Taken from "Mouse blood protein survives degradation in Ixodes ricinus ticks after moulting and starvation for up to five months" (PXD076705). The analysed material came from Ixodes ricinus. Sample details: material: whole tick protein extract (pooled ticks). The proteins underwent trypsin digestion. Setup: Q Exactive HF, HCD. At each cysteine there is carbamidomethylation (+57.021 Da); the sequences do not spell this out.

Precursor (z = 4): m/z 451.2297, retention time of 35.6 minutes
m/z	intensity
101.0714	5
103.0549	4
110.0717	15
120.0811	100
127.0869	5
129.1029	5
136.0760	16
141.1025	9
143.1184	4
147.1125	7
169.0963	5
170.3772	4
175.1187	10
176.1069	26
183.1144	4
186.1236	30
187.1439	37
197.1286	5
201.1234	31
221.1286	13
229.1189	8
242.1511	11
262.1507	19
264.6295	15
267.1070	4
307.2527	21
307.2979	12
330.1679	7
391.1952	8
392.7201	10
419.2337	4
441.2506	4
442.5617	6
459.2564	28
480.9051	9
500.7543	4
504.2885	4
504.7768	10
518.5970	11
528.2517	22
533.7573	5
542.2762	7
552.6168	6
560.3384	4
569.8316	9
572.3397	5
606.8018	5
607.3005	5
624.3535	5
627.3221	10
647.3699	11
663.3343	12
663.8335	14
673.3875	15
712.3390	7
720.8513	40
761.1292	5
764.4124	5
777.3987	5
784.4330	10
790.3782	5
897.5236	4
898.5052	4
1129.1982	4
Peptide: FTLDLERHYVHESR 99%
Calculated monoisotopic mass: 1800.8907 Da | Mass error: -0.6 ppm | Share of listed intensity explained: 54% | Neutral mass: 1800.890 Da
What each peak is: F immonium 120.08 | y11++ 720.85 | internal LD-CO 201.12 | y4 528.25 | y2 262.15 | Y immonium 136.08 | H immonium 110.07 | y4++ 264.63 | y10++ iso1 663.83 | a2 221.13 | y10++ 663.33 | y12+++ 518.60 | y5 627.32 | y1 175.12 | y11+++ 480.91 | y3 391.20 | internal LD 229.12 | internal TLD 330.17 | y8++ 542.28 | y11-NH3++ 712.34 | y10+++ 442.56 | y12++ 777.40 | y9++ iso1 607.30 | y8-NH3++ 533.76 | y9++ 606.80 | y6 790.38 | internal HE 267.11